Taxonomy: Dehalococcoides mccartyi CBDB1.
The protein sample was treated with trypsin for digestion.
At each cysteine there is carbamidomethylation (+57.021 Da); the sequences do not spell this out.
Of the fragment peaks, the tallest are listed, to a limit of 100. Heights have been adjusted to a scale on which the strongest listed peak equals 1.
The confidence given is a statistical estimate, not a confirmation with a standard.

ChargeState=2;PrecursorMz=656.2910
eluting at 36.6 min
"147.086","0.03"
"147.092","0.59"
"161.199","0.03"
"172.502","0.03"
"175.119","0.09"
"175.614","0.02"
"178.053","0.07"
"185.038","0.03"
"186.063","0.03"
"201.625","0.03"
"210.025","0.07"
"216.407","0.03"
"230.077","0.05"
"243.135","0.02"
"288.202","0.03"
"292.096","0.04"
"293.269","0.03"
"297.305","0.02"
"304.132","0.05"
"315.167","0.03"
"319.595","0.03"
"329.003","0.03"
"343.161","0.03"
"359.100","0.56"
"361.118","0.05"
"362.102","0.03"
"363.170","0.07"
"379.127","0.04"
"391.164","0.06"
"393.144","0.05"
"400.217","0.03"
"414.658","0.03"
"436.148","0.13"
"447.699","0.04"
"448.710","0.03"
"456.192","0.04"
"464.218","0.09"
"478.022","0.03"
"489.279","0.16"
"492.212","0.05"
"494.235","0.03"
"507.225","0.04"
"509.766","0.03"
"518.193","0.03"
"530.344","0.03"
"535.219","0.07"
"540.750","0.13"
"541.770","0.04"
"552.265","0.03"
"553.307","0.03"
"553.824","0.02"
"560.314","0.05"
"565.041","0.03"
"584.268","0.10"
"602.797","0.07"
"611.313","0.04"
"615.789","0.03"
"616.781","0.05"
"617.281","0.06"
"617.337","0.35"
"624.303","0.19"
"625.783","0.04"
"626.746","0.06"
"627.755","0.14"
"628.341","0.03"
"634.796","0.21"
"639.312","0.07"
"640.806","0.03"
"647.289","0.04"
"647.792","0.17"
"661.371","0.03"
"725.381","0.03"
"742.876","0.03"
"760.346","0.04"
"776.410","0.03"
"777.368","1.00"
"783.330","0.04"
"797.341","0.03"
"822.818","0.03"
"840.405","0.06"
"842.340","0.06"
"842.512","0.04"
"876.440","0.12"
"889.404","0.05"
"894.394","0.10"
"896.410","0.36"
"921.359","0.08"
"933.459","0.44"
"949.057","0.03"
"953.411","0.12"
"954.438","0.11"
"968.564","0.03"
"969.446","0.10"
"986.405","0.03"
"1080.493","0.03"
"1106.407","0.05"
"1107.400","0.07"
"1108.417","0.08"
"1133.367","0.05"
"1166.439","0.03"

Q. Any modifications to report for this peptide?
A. Yes, the following: carbamylation on the N-terminus and oxidation on M3.

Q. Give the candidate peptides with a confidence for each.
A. (carb)-TSM(ox)GVCGASNIR
Chance of being right: 0.85
Lower-ranked matches: another sequence or form, probability 0.15

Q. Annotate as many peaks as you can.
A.
- 175.119: y1+
- 288.202: y2+
- 292.096: int. SM(ox)G
- 304.132: int. M(ox)GV
- 315.167: int. SNI
- 361.118: b3-H2O+
- 379.127: b3+
- 391.164: int. SM(ox)GV
- 436.148: b4+
- 489.279: y4+
- 507.225: a5+
- 535.219: b5+
- 540.750: y10++
- 552.265: y11-CH4SO++
- 560.314: y5+
- 584.268: y11++
- 617.337: y6+
- 647.289: precursor-H2O++
- 760.346: y7-NH3+
- 777.368: y7+
- 876.440: y8+
- 933.459: y9+
- 1080.493: y10+

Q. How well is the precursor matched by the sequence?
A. Theory gives m/z 656.2926; the error is then -2.5 ppm.

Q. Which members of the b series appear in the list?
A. b3, b4 and b5.

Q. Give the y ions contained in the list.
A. y1, y2, y4, y5, y6, y7, y8, y9, y10 and y11.